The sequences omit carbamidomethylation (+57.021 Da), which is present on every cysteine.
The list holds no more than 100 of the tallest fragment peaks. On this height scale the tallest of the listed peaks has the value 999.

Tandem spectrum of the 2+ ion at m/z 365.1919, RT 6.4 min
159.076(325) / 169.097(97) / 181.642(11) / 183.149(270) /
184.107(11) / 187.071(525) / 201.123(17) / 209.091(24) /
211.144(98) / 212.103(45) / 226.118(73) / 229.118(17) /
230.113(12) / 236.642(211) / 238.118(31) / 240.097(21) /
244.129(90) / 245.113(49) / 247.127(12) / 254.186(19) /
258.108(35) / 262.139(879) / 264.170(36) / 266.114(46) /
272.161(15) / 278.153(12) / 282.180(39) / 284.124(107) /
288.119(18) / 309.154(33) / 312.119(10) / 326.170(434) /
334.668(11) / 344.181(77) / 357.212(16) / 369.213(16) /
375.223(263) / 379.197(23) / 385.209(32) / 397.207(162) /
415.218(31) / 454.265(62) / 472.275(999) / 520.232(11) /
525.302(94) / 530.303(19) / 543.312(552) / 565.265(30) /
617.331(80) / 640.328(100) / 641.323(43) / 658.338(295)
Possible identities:
* ADAPIDK	0.99
Mods: none; Theoretical neutral mass: 728.3705 Da; Observed mass: 728.369 Da
Peak identities:
- y4, 472.275
- y2, 262.139
- y5, 543.312
- b2, 187.071
- PID internal, 326.170
- a2, 159.076
- y6, 658.338
- PI-28 internal, 183.149
- y3, 375.223
- y4^2+, 236.642
- DAPI internal, 397.207
- DAP internal, 284.124
- y6-18, 640.328
- PI internal, 211.144
- AP internal, 169.097
- y5-18, 525.302
- y2-18, 244.129
- y4-18, 454.265
- y2-17, 245.113
- API internal, 282.180
- b3, 258.108
- b6-18, 565.265
- b3-18, 240.097
- ID-28 internal, 201.123
- ID internal, 229.118
- y3-18, 357.212
- y5^2+, 272.161
- a3, 230.113

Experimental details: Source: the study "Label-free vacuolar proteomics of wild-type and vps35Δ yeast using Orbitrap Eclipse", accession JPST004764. The sample was prepared from Saccharomyces cerevisiae. Conditions of this sample: strain: BY4741; material: isolated vacuoles; genotype: vps35 deletion; time: stationary phase. The peptides result from digestion with trypsin. The measurements used Orbitrap Eclipse as the mass spectrometer and HCD for fragmentation.